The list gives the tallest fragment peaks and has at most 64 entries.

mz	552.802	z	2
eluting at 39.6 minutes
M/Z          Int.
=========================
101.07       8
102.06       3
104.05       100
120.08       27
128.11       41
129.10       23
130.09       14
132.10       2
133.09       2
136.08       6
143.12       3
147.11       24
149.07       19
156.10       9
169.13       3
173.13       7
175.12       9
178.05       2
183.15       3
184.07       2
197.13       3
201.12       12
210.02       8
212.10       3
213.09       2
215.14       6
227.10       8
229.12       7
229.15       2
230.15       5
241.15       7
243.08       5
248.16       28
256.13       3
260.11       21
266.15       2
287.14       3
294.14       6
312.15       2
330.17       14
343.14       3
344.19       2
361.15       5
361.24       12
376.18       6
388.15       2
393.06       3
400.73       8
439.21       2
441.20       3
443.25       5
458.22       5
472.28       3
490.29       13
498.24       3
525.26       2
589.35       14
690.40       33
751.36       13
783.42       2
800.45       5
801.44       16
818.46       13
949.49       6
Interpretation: [+42.0106]-IMQTVEITK
Confidence: secure
Other contenders: nothing close
Mods: acetylation on the N-terminus
Intensity explained: 74%
From protein: Septin-4 (SEPTIN4, O43236)
Taxon: Homo sapiens
Ion assignments: 101.07 (imm(Q)) | 102.06 (imm(E)) | 104.05 (imm(M)) | 128.11 (a1) | 129.10 (y1-H2O) | 130.09 (y1-NH3) | 147.11 (y1) | 156.10 (b1) | 173.13 (TV-CO internal) | 197.13 (IT-H2O internal) | 201.12 (TV internal) | 215.14 (IT internal) | 229.12 (VE internal) | 230.15 (y2-H2O) | 248.16 (y2) | 260.11 (MQ internal) | 287.14 (b2) | 312.15 (TVE-H2O internal) | 330.17 (TVE internal) | 343.14 (MQT-H2O internal) | 361.15 (MQT internal) | 361.24 (y3) | 400.73 (y7-H2O++) | 443.25 (TVEI internal) | 458.22 (QTVE internal) | 472.28 (y4-H2O) | 490.29 (y4) | 498.24 (b4-H2O) | 589.35 (y5) | 690.40 (y6) | 800.45 (y7-H2O) | 801.44 (y7-NH3) | 818.46 (y7) | 949.49 (y8)

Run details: The biological source of the sample is Homo sapiens. Proteolysis: trypsin. Fragmentation by HCD.